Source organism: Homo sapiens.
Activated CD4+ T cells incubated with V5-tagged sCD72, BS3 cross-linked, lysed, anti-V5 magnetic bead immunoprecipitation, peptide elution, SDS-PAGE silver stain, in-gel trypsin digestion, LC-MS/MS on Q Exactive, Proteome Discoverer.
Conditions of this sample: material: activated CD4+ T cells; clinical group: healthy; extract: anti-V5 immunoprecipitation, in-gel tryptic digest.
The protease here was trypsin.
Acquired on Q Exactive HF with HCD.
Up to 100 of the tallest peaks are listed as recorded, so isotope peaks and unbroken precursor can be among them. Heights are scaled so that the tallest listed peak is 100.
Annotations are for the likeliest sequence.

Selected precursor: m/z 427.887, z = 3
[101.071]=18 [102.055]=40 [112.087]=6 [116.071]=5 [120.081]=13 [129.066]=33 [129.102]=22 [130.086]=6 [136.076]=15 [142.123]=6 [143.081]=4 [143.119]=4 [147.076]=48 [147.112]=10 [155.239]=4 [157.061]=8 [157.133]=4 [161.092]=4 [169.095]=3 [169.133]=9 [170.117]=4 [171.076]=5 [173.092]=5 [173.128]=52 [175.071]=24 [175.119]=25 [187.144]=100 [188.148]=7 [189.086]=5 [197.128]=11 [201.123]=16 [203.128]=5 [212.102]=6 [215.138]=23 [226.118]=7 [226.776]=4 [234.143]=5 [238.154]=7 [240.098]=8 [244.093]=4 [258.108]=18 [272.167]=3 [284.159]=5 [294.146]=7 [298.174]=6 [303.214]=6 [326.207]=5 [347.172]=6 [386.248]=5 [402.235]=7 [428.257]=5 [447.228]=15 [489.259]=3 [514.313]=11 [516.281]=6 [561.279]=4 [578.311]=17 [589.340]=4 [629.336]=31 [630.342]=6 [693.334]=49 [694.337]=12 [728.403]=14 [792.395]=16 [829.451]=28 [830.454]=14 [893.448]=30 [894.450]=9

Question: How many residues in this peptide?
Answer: 11 amino acid residues.

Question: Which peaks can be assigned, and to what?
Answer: y(5) 693.334; a(2) 147.076; y(5)-CH4SO 629.336; y(7) 893.448; y(7)-CH4SO 829.451; y(1) 175.119; b(2) 175.071; Q immonium 101.071; b(3)-H2O 258.108; y(4) 578.311; y(6) 792.395; y(7)++ 447.228; y(6)-CH4SO 728.403; y(7)-CH4SO isotope 830.454; y(5) isotope 694.337; y(4)-CH4SO 514.313; y(7) isotope 894.450; b(2)-H2O 157.061; y(5)-CH4SO isotope 630.342; y(2) 303.214; y(5)++ 347.172; R-NH3 immonium 112.087; y(3)-CH4SO 386.248; y(4)-NH3 561.279

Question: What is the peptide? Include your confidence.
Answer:
1. SSTITVDQM[+15.9949]KR, 99%

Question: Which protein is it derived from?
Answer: Programmed cell death protein 4 (PDCD4, Q53EL6), residues 393 to 403.

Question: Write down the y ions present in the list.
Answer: y1, y2, y4, y5, y6 and y7.